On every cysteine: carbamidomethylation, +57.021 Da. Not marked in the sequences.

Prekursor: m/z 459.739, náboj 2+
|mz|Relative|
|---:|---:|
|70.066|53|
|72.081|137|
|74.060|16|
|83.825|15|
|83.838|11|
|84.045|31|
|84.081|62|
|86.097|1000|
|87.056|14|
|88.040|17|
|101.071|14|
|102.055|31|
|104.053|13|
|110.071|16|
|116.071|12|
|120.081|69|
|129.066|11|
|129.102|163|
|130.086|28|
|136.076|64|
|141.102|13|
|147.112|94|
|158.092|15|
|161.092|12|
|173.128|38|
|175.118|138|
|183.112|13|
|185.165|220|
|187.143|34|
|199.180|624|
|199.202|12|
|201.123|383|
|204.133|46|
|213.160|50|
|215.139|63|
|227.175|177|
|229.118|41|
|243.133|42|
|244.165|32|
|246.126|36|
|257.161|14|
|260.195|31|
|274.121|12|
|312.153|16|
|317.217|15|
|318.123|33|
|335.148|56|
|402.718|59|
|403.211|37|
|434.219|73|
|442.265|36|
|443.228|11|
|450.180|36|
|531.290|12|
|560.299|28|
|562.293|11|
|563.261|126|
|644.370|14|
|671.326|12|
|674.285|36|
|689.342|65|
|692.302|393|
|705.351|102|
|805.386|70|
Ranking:
#1 LLEEVCR: very high, 98%
Theoretical neutral mass: 917.4641 Da | Explained intensity: 66% | Backbone bonds with an ion: 6 of 6 | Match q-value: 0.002 | Observed mass: 917.463 Da
Interpreted peaks: 175.12 (y1+) | 335.15 (y2+) | 434.22 (y3+) | 563.26 (y4+) | 692.30 (y5+) | 805.39 (y6+) | 227.18 (b2+) | 158.09 (y1-NH3+) | 318.12 (y2-NH3+) | 199.18 (a2+) | 201.12 (EV-CO internal) | 215.14 (LE-CO internal) | 229.12 (EV internal) | 243.13 (LE internal) | 72.08 (immonium V) | 84.05 (immonium E-H2O) | 86.10 (immonium L/I) | 102.06 (immonium E)

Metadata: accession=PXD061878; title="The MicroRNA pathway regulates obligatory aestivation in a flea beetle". The sample analysed here came from Psylliodes chrysocephalus. The proteins had been digested by trypsin. Instrument = Q Exactive; fragmentation = HCD.